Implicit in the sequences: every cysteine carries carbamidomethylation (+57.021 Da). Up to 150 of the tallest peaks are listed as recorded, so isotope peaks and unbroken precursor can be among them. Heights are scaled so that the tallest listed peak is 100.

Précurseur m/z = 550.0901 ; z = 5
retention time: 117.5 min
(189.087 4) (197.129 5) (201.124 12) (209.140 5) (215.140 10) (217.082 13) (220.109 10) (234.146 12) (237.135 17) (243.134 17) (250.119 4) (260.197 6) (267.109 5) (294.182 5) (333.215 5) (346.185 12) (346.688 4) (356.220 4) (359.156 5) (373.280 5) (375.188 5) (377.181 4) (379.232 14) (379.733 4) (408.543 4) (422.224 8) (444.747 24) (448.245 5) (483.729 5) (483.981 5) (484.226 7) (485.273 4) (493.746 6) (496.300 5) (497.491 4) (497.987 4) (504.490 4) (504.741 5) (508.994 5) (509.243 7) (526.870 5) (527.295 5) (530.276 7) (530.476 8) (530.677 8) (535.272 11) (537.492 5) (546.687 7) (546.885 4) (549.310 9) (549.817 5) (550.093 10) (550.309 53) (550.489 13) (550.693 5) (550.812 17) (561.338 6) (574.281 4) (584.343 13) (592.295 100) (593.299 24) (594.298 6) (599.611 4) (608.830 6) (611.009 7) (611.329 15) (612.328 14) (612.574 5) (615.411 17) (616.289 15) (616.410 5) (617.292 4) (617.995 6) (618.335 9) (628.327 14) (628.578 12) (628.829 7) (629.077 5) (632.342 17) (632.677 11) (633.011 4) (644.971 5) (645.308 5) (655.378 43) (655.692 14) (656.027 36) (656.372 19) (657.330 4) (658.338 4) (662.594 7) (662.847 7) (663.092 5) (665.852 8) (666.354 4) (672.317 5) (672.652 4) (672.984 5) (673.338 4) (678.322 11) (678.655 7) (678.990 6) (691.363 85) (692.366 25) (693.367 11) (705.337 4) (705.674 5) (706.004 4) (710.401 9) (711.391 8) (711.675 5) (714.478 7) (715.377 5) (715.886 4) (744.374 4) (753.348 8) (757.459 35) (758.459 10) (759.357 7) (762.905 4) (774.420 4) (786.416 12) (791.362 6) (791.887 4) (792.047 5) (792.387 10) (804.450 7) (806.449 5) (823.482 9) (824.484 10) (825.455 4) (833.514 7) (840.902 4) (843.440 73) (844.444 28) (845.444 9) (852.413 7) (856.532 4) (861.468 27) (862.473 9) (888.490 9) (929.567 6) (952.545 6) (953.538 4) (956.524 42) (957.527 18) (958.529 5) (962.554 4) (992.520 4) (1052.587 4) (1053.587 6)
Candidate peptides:
* VHAIRCDVRDPDM(ox)VHNTVLELIK 0.90
Modified residues: oxidation on M13
Formula: C117H196N36O36S2
Calculated monoisotopic mass: 2745.4054 Da
Mass error: +3.2 ppm
Backbone bonds with an ion: 11 of 22
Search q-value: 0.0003
From protein: 2,4-dienoyl-CoA reductase [(3E)-enoyl-CoA-producing], mitochondrial (Decr1, Q9CQ62)
Protein positions: 111-133
Species: Mus musculus
Labelled peaks: 632.342 y16+++, 237.135 b2, 615.411 y5, 632.677 y16+++ M+1, 678.322 b17+++, 550.093 prec^5, 792.387 b20+++ M+1, 530.677 y22^5 M+2, 530.476 y22^5 M+1, 714.478 y6, 678.655 b17+++ M+1, 546.687 prec-NH3^5, 852.413 b7, 530.276 y22^5, 260.197 y2, 929.567 y8, 678.990 b17+++ M+2, 791.362 b13++, 209.140 a2, 616.410 y5 M+1, 792.047 b20+++, 373.280 y3, 840.902 b14++, 633.011 y16+++ M+2, 762.905 y13++, 546.885 prec-NH3^5 M+1
Probable co-eluting peptide: TDVNYTQLVDLHAR, charge 3, m/z 548.95; its peaks: 217.082 b2, 496.300 y4, 611.329 y5, 823.482 y7, 1052.587 y9

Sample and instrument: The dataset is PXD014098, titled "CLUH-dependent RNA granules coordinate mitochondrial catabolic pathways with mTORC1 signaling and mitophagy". Sample origin: Mus musculus. Sample details: material: primary hepatocytes; genotype: liver-specific Cluh knockout. Digested with trypsin. Fragment spectra were generated by HCD and measured on Q Exactive.